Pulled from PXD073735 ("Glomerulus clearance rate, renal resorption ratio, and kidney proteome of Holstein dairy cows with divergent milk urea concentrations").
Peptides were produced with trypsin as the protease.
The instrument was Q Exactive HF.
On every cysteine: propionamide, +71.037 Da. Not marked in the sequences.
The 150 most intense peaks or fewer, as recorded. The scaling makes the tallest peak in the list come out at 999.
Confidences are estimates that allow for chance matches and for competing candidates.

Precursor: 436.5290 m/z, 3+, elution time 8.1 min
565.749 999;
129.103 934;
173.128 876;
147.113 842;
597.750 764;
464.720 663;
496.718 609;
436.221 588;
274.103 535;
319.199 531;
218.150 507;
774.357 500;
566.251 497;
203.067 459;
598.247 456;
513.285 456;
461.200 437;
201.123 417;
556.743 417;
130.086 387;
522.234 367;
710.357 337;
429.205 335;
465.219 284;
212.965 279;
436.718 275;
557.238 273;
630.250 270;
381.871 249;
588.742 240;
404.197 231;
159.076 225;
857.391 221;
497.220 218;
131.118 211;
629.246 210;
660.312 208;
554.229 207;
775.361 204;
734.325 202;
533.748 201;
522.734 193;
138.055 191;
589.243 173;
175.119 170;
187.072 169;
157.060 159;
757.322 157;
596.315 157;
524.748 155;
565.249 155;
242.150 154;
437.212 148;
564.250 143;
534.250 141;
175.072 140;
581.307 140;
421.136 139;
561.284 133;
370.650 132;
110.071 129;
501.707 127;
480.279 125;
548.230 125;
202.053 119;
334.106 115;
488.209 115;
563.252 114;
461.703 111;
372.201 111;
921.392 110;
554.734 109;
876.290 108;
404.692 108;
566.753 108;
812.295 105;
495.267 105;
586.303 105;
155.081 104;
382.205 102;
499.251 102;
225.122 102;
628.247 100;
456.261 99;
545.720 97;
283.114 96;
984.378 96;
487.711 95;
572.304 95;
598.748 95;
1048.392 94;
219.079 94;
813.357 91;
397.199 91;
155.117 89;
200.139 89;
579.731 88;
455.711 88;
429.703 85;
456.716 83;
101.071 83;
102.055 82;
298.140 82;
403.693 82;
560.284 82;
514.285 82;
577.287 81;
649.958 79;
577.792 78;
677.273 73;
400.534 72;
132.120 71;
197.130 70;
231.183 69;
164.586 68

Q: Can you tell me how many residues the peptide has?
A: Number of residues: 12.

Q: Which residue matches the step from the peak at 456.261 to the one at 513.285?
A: With a residue mass of 57.021, glycine (G) matches the gap of 57.024.

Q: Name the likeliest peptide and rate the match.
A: ISDAM(+15.99)NM(+15.99)GHTAK
How sure: 99%

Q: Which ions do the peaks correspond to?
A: [(565.749, "y11-CH4SO++"), (129.103, "y1-H2O"), (173.128, "a2"), (147.113, "y1"), (597.750, "y11++"), (464.720, "y9-CH4SO++"), (496.718, "y9++"), (274.103, "int(SDA)"), (319.199, "y3"), (218.150, "y2"), (774.357, "y7"), (566.251, "y11-CH4SO++ isotope"), (598.247, "y11++ isotope"), (513.285, "y5"), (461.200, "y8++"), (201.123, "b2"), (130.086, "y1-NH3"), (522.234, "y10-CH4SO++"), (710.357, "y7-CH4SO"), (465.219, "y9-CH4SO++ isotope"), (630.250, "b6-H2O"), (588.742, "y11-H2O++"), (857.391, "y8-CH4SO"), (497.220, "y9++ isotope"), (660.312, "y6"), (554.229, "y10++"), (775.361, "y7 isotope"), (522.734, "y10-CH4SO++ isotope"), (589.243, "y11-H2O++ isotope"), (757.322, "y7-NH3"), (596.315, "y6-CH4SO"), (421.136, "int(SDAM(+15.99))"), (110.071, "Imm-H"), (334.106, "int(DAM(+15.99))"), (488.209, "y9-NH3++"), (461.703, "y8++ isotope"), (921.392, "y8"), (554.734, "y10++ isotope"), (566.753, "y11-CH4SO++ 2nd isotope"), (495.267, "y5-H2O"), (456.261, "y4"), (545.720, "b10++"), (487.711, "y9-H2O++"), (598.748, "y11++ 2nd isotope"), (200.139, "y2-H2O"), (298.140, "b3-H2O"), (514.285, "y5 isotope")]